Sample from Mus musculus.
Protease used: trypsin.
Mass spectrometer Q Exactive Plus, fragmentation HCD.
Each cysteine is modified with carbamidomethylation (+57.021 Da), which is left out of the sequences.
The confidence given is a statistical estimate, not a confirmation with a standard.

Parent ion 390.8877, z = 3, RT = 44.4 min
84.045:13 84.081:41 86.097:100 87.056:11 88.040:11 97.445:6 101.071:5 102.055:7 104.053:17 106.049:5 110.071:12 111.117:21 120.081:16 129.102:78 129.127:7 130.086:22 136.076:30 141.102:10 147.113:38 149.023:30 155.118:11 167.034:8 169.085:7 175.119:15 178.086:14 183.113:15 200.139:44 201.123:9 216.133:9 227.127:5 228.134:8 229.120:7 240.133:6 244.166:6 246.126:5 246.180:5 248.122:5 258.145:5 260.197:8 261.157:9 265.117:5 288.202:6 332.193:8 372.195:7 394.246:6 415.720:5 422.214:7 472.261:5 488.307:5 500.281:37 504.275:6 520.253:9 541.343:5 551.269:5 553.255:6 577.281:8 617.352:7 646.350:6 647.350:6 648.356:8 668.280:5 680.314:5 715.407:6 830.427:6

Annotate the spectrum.
84.081,immonium K-NH3
86.097,immonium L/I
87.056,a1+
88.040,immonium D
129.102,y1-H2O+
130.086,y1-NH3+
147.113,y1+
200.139,a2+
228.134,b2+
240.133,internal PAA
261.157,y2+
332.193,y3+
415.720,y8++
472.261,y9++
500.281,y5+
715.407,y7+
830.427,y8+

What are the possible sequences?
NILDSKPAANK (very high, 99%)

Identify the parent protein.
Coronin-1C (Coro1c, Q9WUM4), residues 408 to 418.

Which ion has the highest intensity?
m/z 86.097 corresponds to immonium L/I, i.e. the immonium ion of leucine or isoleucine.

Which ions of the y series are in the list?
y1, y2, y3, y5, y7, y8 and y9.

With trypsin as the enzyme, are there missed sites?
Zero.